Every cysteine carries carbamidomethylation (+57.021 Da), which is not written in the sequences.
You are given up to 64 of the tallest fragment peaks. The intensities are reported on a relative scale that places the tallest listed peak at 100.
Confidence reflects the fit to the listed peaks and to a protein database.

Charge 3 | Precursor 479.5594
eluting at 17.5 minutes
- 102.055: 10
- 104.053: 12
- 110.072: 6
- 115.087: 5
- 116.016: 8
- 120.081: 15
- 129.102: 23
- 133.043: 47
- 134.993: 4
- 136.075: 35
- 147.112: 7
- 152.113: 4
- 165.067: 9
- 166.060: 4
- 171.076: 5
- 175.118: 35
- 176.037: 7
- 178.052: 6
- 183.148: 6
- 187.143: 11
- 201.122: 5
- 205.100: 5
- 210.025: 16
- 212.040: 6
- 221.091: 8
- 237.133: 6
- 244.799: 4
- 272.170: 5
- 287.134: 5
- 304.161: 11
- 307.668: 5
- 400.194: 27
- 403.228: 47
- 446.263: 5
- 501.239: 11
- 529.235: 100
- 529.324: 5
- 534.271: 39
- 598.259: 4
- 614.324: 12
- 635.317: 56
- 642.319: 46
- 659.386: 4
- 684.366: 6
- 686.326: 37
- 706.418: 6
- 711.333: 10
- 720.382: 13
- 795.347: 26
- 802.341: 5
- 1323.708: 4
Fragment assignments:
175.118,y(1) +R
304.161,y(2) +E
403.228,y(3) +V
534.271,y(4) +M
635.317,y(5) +T
795.347,y(6) +C
400.194,b(4)
529.235,b(5) +E
642.319,b(6) +L
287.134,y(2)-NH3
501.239,a(5)
614.324,a(6)
102.055,imm(E)
104.053,imm(M)
133.043,imm(C(cam))
Peptide: GRADELCTMVER
Reliability: secure
Formula: C56H97N19O21S2
Theoretical neutral mass: 1435.6548 Da
Error: +1.1 ppm
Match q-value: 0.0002
Protein: Testis-specific serine kinase substrate (Tsks, O54887)
Position in protein: 381-392
Taxon: Mus musculus

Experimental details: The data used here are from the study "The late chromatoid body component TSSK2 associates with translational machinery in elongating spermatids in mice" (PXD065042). Derived from Mus musculus. Sample details: strain: C57BL/6; material: testis lysate; treatment: anti-TSSK2 immunoprecipitation; extract: co-immunoprecipitation on Protein G beads. Peptides were generated by digestion with trypsin. Recorded with HCD fragmentation (instrument: Q Exactive HF).